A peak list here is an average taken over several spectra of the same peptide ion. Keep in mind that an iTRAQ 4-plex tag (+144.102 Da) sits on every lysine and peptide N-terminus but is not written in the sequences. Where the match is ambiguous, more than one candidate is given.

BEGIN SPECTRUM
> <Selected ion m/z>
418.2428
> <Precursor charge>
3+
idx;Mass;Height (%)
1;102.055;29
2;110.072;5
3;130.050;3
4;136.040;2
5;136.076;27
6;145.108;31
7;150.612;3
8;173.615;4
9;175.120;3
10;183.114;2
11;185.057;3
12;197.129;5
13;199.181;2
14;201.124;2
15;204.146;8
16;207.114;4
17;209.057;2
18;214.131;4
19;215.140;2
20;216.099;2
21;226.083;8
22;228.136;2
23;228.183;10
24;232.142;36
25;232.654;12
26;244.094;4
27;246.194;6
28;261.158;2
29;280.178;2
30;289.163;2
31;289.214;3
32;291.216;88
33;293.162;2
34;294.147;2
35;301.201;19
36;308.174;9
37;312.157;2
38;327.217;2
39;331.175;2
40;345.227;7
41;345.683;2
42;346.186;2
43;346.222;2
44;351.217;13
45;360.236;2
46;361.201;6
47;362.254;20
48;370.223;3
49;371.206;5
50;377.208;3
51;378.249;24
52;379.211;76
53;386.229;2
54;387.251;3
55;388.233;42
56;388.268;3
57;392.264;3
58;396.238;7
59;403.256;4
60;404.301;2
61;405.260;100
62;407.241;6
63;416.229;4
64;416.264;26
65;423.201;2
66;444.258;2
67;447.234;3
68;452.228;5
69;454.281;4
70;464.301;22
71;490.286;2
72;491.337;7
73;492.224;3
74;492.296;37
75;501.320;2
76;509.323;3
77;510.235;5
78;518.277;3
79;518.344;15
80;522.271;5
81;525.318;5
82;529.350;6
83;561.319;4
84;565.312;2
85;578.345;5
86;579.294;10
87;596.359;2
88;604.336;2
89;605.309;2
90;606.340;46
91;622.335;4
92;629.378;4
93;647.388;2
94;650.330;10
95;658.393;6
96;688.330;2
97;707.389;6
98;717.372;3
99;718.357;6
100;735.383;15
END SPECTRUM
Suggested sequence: SFINELNK
Posterior probability: 99%
Other contenders: -
Elemental formula: C51[13C]6H93N13[15N]2O16 | Calculated mass: 1251.7067 Da | Explained intensity: 62% | Bonds covered: 7 of 7 | Order not fixed by the main ion series: none
Labelled peaks:
Imm-E 102.055
whole tag 145.108
a1 204.146
int(NE-CO) 216.099
int(NE-H2O) 226.083
int(IN) 228.136
b1 232.142
int(NE) 244.094
int(FI) 261.158
y1 291.216
a2 351.217
b2-H2O 361.201
b2 379.211
y2-H2O 387.251
y2-NH3 388.233
y2 405.260
a3 464.301
b3 492.296
y3-NH3 501.320
y3 518.344
a4 578.345
b4 606.340
y4-H2O 629.378
y4 647.388
a5 707.389
b5-H2O 717.372
b5-NH3 718.357
b5 735.383

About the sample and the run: The analysed material came from Plasmodium falciparum. Dissociation method: HCD.